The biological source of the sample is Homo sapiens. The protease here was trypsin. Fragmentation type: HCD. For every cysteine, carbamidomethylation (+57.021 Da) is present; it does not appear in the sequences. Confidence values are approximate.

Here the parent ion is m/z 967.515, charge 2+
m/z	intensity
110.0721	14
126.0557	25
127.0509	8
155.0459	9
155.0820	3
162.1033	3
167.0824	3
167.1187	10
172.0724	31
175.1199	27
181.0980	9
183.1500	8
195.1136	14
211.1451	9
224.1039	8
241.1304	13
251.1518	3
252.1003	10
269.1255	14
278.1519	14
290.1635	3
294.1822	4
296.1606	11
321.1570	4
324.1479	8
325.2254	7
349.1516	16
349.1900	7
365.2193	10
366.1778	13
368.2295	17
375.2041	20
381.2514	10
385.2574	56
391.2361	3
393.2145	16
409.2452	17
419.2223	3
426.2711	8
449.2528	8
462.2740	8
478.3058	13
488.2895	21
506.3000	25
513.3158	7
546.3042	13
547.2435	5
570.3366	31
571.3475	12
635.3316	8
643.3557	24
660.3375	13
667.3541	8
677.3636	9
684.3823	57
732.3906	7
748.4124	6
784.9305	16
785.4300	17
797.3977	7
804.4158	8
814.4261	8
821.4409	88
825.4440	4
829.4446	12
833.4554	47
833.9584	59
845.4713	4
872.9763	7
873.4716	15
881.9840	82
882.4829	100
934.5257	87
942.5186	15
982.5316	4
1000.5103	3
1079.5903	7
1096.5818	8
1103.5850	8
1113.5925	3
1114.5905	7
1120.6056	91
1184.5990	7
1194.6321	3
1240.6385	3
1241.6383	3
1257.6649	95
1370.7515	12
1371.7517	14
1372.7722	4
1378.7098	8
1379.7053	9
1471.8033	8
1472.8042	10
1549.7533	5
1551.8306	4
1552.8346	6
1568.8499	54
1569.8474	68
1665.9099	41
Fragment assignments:
y1 +R: 175.12
y3 +PL: 385.26
y4 +Q: 513.32
y5 +G: 570.34
y6 +N: 684.38
y7 +H: 821.44
y8 +L: 934.53
y9 +W: 1120.61
y10 +H: 1257.66
y11 +L: 1370.75
y12 +T: 1471.80
y13 +P: 1568.85
y13++: 784.93
y14 +P: 1665.91
y14++: 833.46
y15++ +P: 881.98
b2 +GN: 172.07
b3 +P: 269.13
b4 +P: 366.18
b7 +PTL: 677.36
b8 +H: 814.43
b9 +W: 1000.51
b10 +L: 1113.59
y3-NH3: 368.23
y6-NH3: 667.35
y7-NH3: 804.42
y9-NH3: 1103.59
y10-NH3: 1240.64
y13-NH3: 1551.83
y15-H2O++: 872.98
y15-NH3++: 873.47
b2-NH3: 155.05
b3-NH3: 252.10
b4-NH3: 349.15
b7-NH3: 660.34
b8-NH3: 797.40
a3: 241.13
internal PP-CO: 167.12
internal PL-CO: 183.15
internal PP: 195.11
internal PL: 211.15
internal LH: 251.15
internal PPT-H2O: 278.15
internal PPT: 296.16
internal HW: 324.15
internal PPPT: 393.21
internal PPTL: 409.25
internal PTLH: 449.25
internal PPPTL: 506.30
internal PPTLH: 546.30
internal PTLHW: 635.33
internal PPPTLH: 643.36
internal PPTLHW: 732.39
internal PTLHWL: 748.41
Imm-H: 110.07
y13++ 13C: 785.43
y14++ 13C: 833.96
y15++ 13C: 882.48
y10-NH3 13C: 1241.64
y11 13C: 1371.75
y12 13C: 1472.80
y13-NH3 13C: 1552.83
y13 13C: 1569.85
Leading candidate: GNPPPTLHWLHNGQPLR
Est. probability: 0.99
Matched intensity: 84%; Bond coverage: 14 of 16; Organism: Homo sapiens; Observed mass: 1933.015 Da; Residues the ladder does not order: G1-N2, P15-L16